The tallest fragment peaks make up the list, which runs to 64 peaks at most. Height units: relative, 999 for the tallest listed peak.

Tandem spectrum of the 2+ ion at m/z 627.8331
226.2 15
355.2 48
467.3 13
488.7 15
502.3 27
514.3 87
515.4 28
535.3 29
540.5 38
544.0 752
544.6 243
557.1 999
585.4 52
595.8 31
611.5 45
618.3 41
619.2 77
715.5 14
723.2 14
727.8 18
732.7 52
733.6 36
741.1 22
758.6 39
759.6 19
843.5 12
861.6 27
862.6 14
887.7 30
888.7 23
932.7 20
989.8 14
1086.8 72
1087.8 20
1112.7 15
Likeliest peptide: [Delta:H(2)C(2)]-AAPGAEFAPNKR
Confidence: medium
Alternatives: -
Annotation: 514.3 y4, 515.4 y4+i, 544.0 y10²⁺, 585.4 y5, 619.2 precursor-H2O²⁺, 732.7 y6, 861.6 y7, 862.6 y7+i, 1086.8 y10, 1087.8 y10+i

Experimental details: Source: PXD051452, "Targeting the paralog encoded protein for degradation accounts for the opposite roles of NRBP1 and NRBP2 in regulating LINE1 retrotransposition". In terms of species, the sample is from Homo sapiens. The study asks how the paralogous pseudokinases NRBP1 and NRBP2 regulate LINE1 retrotransposition. Endogenous NRBP1/2 was immunoprecipitated from MCF-7 cells with an antibody recognising both proteins and compared with a normal rabbit IgG control, in three replicates, to define the interactome. Conditions of this sample: strain: MCF-7; material: cells; extract: immunoprecipitate, in-gel trypsin digest. Proteins were digested with trypsin. Fragment tolerance: 0.5 m/z.